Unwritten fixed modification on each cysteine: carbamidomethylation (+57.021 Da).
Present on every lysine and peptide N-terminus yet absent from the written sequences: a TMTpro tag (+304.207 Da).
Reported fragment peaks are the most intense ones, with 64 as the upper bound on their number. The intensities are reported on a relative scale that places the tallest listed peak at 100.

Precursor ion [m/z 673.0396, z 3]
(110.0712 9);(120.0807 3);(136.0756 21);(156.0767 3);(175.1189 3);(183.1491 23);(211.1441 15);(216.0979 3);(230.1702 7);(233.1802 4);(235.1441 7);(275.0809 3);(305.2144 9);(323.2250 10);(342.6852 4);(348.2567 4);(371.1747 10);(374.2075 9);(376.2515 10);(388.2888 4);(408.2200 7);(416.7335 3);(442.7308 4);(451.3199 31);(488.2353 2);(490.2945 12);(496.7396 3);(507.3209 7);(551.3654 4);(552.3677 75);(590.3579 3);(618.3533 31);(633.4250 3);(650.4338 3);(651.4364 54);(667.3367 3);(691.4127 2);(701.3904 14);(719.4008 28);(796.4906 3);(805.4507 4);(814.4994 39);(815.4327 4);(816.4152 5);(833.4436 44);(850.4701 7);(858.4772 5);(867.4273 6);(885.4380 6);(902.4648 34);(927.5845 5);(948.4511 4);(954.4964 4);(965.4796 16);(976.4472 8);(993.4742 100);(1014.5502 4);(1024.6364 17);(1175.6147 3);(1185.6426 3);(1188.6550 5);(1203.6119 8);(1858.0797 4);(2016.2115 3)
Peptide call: ANQTNCPLYVTK
Conf.: 99%
Alternatives: n/a
Calculated mass: 2016.0959 Da
Bond coverage: 11 of 11
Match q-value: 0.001
Protein match: Dihydropyrimidinase-related protein 2 (Dpysl2, P47942)
Organism: Rattus norvegicus
Precursor neutral mass: 2016.097 Da
Peak labels: 136.08 = imm. Y | 183.15 = internal PL-CO | 211.14 = internal PL | 216.10 = internal TN | 275.08 = internal NC | 305.21 = whole tag | 348.26 = a1 | 371.17 = internal CPL | 374.21 = internal PLY | 376.25 = b1 | 451.32 = y1 | 490.29 = b2 | 552.37 = y2 | 590.36 = a3 | 618.35 = b3 | 633.43 = y3-H2O | 651.44 = y3 | 701.39 = b4-H2O | 719.40 = b4 | 796.49 = y4-H2O | 805.45 = a5 | 814.50 = y4 | 815.43 = b5-H2O | 816.42 = b5-NH3 | 833.44 = b5 | 927.58 = y5 | 965.48 = a6 | 976.45 = b6-NH3 | 993.47 = b6 | 1024.64 = y6 | 1175.61 = a8 | 1203.61 = b8

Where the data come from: The origin of the sample is Rattus norvegicus. The enzyme used for digestion was trypsin. Data were collected on Q Exactive HF.